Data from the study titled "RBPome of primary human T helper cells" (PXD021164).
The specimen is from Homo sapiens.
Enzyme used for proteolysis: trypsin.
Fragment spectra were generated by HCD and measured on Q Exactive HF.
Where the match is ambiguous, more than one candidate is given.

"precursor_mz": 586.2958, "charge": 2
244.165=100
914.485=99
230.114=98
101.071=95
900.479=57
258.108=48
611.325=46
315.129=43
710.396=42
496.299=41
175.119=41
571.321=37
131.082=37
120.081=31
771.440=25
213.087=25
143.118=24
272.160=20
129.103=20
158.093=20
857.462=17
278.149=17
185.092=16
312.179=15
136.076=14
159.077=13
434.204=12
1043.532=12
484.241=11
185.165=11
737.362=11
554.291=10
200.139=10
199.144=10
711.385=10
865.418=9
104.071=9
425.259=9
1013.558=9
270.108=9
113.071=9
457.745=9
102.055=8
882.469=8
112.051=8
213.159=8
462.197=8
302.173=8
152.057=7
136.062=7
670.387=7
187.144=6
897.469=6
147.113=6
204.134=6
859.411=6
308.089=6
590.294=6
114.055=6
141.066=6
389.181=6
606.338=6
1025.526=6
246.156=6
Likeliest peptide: [Carbamidomethyl]-AEGFVDALHR (prob. 0.85)
Formula: C51H78N16O16
Monoisotopic mass: 1170.5782 Da
Error: -1.0 ppm
Cleavages seen: 9 of 9
Protein match: Far upstream element-binding protein 3 (FUBP3, Q96I24)
Residues: 16-25
Organism: Homo sapiens
Identified fragments:
- a1, 101.071
- immonium E, 102.055
- immonium F, 120.081
- y1-NH3, 158.093
- y1, 175.119
- a2, 230.114
- b2, 258.108
- y2, 312.179
- b3, 315.129
- y3, 425.259
- a4, 434.204
- y8 2+, 457.745
- b4, 462.197
- y4, 496.299
- y5, 611.325
- y6, 710.396
- y7, 857.462
- y8-NH3, 897.469
- y8, 914.485
- y9-H2O, 1025.526
- y9, 1043.532